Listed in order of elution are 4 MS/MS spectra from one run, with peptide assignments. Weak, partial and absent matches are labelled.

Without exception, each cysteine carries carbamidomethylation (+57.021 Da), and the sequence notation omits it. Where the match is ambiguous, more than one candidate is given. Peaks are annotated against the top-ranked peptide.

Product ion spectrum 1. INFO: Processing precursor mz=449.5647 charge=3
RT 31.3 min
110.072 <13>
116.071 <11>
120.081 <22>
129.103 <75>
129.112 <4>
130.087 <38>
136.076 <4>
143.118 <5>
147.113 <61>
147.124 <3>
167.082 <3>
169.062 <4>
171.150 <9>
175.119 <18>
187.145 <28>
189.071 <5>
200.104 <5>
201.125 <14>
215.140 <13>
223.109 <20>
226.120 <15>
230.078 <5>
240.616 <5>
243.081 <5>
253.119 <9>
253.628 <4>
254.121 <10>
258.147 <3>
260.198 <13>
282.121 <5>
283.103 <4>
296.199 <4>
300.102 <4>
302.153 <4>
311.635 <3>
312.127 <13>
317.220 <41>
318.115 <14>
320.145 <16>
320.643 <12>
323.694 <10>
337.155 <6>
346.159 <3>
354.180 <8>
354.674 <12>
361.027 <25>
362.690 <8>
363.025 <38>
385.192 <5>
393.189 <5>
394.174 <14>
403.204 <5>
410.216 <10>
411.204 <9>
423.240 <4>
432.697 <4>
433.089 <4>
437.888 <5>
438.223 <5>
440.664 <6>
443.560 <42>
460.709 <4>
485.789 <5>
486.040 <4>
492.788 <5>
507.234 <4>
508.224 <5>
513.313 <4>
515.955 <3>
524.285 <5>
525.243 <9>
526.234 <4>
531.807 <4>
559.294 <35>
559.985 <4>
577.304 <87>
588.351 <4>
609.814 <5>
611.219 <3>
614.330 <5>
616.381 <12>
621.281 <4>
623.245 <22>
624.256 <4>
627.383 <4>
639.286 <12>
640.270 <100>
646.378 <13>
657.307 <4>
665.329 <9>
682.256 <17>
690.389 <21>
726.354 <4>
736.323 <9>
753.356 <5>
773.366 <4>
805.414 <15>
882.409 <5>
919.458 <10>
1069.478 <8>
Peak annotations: 147.113 y(1) +K | 260.198 y(2) +I | 317.220 y(3) +G | 577.304 y(5) +EM | 690.389 y(6) +L | 805.414 y(7) +D | 919.458 y(8) +N | 524.285 y(9)^2 +K | 609.814 y(11)^2 +GN | 129.103 y(1)-H2O | 130.087 y(1)-NH3 | 559.294 y(5)-H2O | 169.062 b(2)-NH3 | 282.121 b(3)-H2O | 283.103 b(3)-NH3 | 410.216 b(4)-H2O | 411.204 b(4)-NH3 | 525.243 b(5)-NH3 | 639.286 b(6)-H2O | 640.270 b(6)-NH3 | 320.145 b(6)-H2O^2 | 320.643 b(6)-NH3^2 | 753.356 b(7)-NH3 | 1069.478 b(10)-H2O | 443.560 precursor-H2O^3 | 189.071 int. MG | 230.078 int. ND | 300.102 int. EMG-H2O | 302.153 int. MGI | 318.115 int. EMG
Sequence: QGNKNDLEMGIK (99%)
Precursor neutral mass: 1345.672 Da; Order not fixed by the main ion series: G2-N3, E8-M9

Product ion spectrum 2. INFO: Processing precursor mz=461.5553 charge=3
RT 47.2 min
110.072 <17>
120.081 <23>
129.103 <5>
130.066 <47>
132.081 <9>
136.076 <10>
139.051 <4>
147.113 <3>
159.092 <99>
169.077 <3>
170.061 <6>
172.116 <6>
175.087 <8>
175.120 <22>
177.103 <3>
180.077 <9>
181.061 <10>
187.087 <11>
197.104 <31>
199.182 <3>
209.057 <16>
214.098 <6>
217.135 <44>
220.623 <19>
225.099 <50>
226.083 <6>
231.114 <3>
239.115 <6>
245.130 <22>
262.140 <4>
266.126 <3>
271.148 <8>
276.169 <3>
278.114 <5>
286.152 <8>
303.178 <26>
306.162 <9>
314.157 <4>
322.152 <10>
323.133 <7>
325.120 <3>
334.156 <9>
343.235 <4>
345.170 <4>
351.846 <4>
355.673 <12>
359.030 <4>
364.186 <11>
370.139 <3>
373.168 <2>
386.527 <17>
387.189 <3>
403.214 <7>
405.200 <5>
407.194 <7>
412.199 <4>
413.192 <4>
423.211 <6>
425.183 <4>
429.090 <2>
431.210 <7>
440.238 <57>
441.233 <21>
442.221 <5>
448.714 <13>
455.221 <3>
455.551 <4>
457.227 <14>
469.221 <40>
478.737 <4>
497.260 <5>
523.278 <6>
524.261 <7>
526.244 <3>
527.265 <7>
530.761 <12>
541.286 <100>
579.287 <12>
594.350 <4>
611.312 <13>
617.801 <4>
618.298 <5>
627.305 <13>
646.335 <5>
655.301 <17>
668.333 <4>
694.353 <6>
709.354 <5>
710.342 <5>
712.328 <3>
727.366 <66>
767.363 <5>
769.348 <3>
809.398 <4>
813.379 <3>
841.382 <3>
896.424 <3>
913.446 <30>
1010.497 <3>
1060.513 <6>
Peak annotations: 175.120 y(1) +R | 303.178 y(2) +Q | 440.238 y(3) +H | 220.623 y(3)^2 | 541.286 y(4) +T | 271.148 y(4)^2 | 727.366 y(5) +W | 364.186 y(5)^2 | 913.446 y(6) +W | 457.227 y(6)^2 | 1060.513 y(7) +F | 530.761 y(7)^2 | 579.287 y(8)^2 +P | 386.527 y(8)^3 | 226.083 b(2) +(-17.03)-QN | 323.133 b(3) +P | 286.152 y(2)-NH3 | 423.211 y(3)-NH3 | 523.278 y(4)-H2O | 524.261 y(4)-NH3 | 262.140 y(4)-H2O^2 | 709.354 y(5)-H2O | 710.342 y(5)-NH3 | 355.673 y(5)-NH3^2 | 896.424 y(6)-NH3 | 448.714 y(6)-NH3^2 | 627.305 y(9)-H2O^2 | 209.057 b(2)-NH3 | 455.551 precursor-H2O^3 | 217.135 int. PF-CO | 239.115 int. TH | 245.130 int. PF | 266.126 int. HQ | 306.162 int. FW-CO | 334.156 int. FW | 345.170 int. WW-CO | 373.168 int. WW | 431.210 int. PFW | 110.072 Imm-H | 120.081 Imm-F | 159.092 Imm-W
Sequence: (-17.03)-QNPFWWTHQR (99%)
Precursor neutral mass: 1381.644 Da; Order not fixed by the main ion series: Q1-N2

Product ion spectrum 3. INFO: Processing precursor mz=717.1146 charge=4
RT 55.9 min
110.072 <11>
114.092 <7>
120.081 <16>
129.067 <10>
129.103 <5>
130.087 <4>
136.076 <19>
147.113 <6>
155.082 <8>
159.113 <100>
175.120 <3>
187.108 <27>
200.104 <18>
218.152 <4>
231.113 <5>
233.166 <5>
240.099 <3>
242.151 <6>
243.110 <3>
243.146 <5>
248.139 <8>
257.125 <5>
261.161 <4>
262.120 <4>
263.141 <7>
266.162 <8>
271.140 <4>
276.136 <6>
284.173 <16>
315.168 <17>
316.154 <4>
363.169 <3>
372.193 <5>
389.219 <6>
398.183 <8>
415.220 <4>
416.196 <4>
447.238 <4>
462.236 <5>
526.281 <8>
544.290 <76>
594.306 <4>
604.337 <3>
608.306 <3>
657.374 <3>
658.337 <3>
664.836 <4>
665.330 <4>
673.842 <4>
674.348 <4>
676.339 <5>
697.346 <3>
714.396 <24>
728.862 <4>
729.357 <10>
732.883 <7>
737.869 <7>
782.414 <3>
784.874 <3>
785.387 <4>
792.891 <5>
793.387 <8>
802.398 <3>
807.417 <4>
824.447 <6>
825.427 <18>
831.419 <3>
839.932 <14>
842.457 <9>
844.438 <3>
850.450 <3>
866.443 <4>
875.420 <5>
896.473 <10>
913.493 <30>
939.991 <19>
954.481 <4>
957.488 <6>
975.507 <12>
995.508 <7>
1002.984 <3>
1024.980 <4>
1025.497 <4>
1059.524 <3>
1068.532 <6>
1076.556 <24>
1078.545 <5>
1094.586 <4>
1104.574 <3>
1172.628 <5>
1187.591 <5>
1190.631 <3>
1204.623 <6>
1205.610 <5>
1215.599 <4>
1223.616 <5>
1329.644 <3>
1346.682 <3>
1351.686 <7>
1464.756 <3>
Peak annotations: 147.113 y(1) +K | 284.173 y(2) +H | 447.238 y(3) +Y | 544.290 y(4) +P | 657.374 y(5) +I | 714.396 y(6) +G | 842.457 y(7) +Q | 913.493 y(8) +A | 1076.556 y(9) +Y | 1204.623 y(10) +Q | 187.108 b(2) +SV | 315.168 b(3) +Q | 462.236 b(4) +F | 129.103 y(1)-H2O | 130.087 y(1)-NH3 | 266.162 y(2)-H2O | 526.281 y(4)-H2O | 825.427 y(7)-NH3 | 896.473 y(8)-NH3 | 1059.524 y(9)-NH3 | 1187.591 y(10)-NH3 | 1002.984 b(17)-H2O^2 | 159.113 a(2) | 200.104 int. AQ | 233.166 int. FL-CO | 242.151 int. IQ | 243.110 int. NQ | 248.139 int. QF-CO | 257.125 int. QQ | 261.161 int. FL | 262.120 int. FN | 276.136 int. QF | 363.169 int. QYA | 389.219 int. QFL | 398.183 int. PYH | 110.072 Imm-H | 120.081 Imm-F | 136.076 Imm-Y
Sequence: SVQFLIQHGFNFNQQYAQGIPYHK at M+1 (80%); something else (20%)
Precursor neutral mass: 2864.429 Da (M+1 peak)

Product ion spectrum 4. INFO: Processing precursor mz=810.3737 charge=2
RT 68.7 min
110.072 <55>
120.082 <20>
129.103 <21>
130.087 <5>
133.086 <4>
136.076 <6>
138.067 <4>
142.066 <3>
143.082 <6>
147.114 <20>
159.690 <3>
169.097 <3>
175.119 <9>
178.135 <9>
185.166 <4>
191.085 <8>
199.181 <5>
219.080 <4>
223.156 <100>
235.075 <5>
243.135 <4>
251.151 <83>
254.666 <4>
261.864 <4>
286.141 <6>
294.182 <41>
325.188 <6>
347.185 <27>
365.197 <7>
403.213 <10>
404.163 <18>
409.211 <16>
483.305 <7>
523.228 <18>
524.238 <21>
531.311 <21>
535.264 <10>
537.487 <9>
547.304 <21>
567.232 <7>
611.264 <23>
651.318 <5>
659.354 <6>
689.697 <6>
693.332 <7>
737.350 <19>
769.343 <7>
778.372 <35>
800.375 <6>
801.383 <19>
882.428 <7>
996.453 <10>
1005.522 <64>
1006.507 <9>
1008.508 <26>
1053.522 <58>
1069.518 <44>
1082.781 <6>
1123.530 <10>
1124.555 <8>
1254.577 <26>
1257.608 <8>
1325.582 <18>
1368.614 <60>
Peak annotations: 147.114 y(1) +K | 294.182 y(2) +F | 409.211 y(3) +D | 524.238 y(4) +D | 737.350 y(6) +NV | 1008.508 y(9) +GTI | 1123.530 y(10) +D | 1254.577 y(11) +M | 1368.614 y(12) +N | 251.151 b(2) +HI | 365.197 b(3) +N | 611.264 b(5) +MD | 769.343 b(7) +GT | 882.428 b(8) +I | 996.453 b(9) +N | 1325.582 b(12) +VDD | 129.103 y(1)-H2O | 130.087 y(1)-NH3 | 347.185 b(3)-H2O | 223.156 a(2) | 801.383 precursor-NH3^2 | 110.072 Imm-H | 120.082 Imm-F
Sequence: HINMDGTINVDDFK at M+1 (90%)
Precursor neutral mass: 1618.733 Da (M+1 peak); Order not fixed by the main ion series: H1-I2, G6-T7

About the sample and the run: Taxonomy: Homo sapiens. The peptides result from digestion with trypsin. Peptide fragmentation: HCD.